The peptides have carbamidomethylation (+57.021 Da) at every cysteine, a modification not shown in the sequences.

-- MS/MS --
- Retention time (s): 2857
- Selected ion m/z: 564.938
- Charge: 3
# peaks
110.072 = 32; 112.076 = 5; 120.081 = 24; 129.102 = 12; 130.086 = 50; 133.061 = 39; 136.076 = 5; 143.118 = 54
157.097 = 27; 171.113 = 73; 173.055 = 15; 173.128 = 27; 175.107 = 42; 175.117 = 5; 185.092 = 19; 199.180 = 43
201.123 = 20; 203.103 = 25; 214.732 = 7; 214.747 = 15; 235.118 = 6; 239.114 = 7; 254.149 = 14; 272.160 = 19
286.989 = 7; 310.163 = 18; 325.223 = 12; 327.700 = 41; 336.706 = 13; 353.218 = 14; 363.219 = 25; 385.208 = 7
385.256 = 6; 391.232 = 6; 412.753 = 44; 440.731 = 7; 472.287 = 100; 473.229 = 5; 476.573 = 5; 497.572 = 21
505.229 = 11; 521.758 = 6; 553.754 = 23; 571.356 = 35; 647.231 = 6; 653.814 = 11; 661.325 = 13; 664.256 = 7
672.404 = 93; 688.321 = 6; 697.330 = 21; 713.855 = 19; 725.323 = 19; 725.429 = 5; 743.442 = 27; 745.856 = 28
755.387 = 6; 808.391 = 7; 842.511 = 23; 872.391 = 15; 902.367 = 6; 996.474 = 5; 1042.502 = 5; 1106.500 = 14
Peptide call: TTPSLSPHFSSATM(ox)GR
Est. probability: 99%
Cleavages seen: 8 of 15
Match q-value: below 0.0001
Organism: Mus musculus
Neutral mass: 1691.792 Da
Order taken from the database: L5-S6, S10-G15
Labelled peaks: 175.117 [y1] | 725.323 [y7] | 872.391 [y8] | 505.229 [y9^2+] | 1106.500 [y10] | 553.754 [y10^2+] | 653.814 [y12^2+] | 697.330 [y13^2+] | 745.856 [y14^2+] | 497.572 [y14^3+] | 203.103 [b2] | 661.325 [y7-CH4SO] | 808.391 [y8-CH4SO] | 473.229 [y9-CH4SO^2+] | 1042.502 [y10-CH4SO] | 521.758 [y10-CH4SO^2+] | 688.321 [y13-H2O^2+] | 713.855 [y14-CH4SO^2+] | 185.092 [b2-H2O] | 175.107 [a2] | 272.160 [a3] | 385.208 [int(PSLS)] | 110.072 [imm H] | 120.081 [imm F]

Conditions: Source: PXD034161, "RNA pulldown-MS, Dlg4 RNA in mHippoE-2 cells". Source species: Mus musculus. Experimental condition: strain: mHippoE-2; material: hippocampal cell line lysate; extract: RNA pulldown, streptavidin-agarose, biotin elution. Proteins were digested with trypsin. The spectra were recorded on Q Exactive HF.